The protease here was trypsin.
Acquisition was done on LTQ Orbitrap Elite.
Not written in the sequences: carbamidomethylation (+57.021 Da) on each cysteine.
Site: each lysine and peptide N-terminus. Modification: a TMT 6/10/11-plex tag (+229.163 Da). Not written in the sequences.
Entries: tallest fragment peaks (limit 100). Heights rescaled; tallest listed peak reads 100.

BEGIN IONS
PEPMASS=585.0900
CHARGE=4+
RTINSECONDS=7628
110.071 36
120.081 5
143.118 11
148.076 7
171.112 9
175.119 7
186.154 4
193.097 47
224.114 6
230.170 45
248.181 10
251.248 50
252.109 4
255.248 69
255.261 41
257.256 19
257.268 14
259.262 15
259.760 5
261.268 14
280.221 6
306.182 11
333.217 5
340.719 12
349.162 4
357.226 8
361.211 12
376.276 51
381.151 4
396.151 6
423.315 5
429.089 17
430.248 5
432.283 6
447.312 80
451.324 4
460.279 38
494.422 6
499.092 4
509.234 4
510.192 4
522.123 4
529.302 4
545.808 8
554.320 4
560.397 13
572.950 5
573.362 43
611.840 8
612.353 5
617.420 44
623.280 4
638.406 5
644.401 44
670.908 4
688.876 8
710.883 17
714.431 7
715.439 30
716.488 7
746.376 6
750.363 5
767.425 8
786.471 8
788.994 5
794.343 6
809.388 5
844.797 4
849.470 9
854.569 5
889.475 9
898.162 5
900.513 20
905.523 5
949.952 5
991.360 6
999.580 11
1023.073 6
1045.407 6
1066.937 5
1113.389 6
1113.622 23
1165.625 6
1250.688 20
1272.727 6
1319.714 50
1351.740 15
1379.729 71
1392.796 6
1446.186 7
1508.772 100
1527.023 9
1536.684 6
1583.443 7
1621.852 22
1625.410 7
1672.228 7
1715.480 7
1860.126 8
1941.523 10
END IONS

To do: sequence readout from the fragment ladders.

The uncharged mass of the precursor at m/z 585.0900 (4+) is 2336.331 Da.

y series | from C-terminus | start H2O + H+ (19.018):
y1 376.276: +357.258 = K(+229.16)
y2 447.312: +71.036 = A
y3 560.397: +113.085 = L/I
y4 617.420: +57.023 = G
y5 716.488: +99.068 = V
Subtracting the last y ion from MH+: 1620.85 = a stretch of undetermined residues

Reading the b ions from the N-terminus, with a proton (1.007) as the start:
b1 361.211: +360.204 = M with the terminal +229.16
b2 460.279: +99.068 = V
b3 573.362: +113.083 = L/I
b4 644.401: +71.039 = A
b5 715.439: +71.038 = A
b6 786.471: +71.032 = A
b(n) 900.513: +114.042 = perhaps N, or G + G
b(n) 999.580: +99.067 = V
b(n) 1113.622: +114.042 = N
b(n) 1250.688: +137.066 = H
b(n) 1379.729: +129.041 = E
b(n) 1508.772: +129.043 = E
b(n) 1621.852: +113.080 = L/I

The steps fix MVLAAA[114.042]VNHEELVGLAK, where a mass stands for residues that they leave open. Leu and Ile weigh the same, so both are written L.

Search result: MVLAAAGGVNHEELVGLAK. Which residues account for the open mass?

GG weighs 114.043, for the gap of 114.042.
Whole peptide: calculated 2336.329 Da, measured 2336.331.

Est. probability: 99%
Matched peaks: immonium H (110.07), internal GL-CO (143.12), internal GL (171.11), internal NH-CO (224.11), whole tag (230.17), internal NH (252.11), a1 (333.22), b1 (361.21), y1 (376.28), internal NHE (381.15), internal HEE (396.15), a2 (432.28), y2 (447.31), b2 (460.28), internal HEEL (509.23), internal NHEE (510.19), y3 (560.40), b3 (573.36), y4 (617.42), b4 (644.40), b5 (715.44), y5 (716.49), b13-NH3++ (746.38), y13-H2O++ (767.43), b6 (786.47), b16++ (889.48), b8 (900.51), b9 (999.58), b10 (1113.62), b11 (1250.69), a12 (1351.74), b12 (1379.73), b13 (1508.77), b14 (1621.85)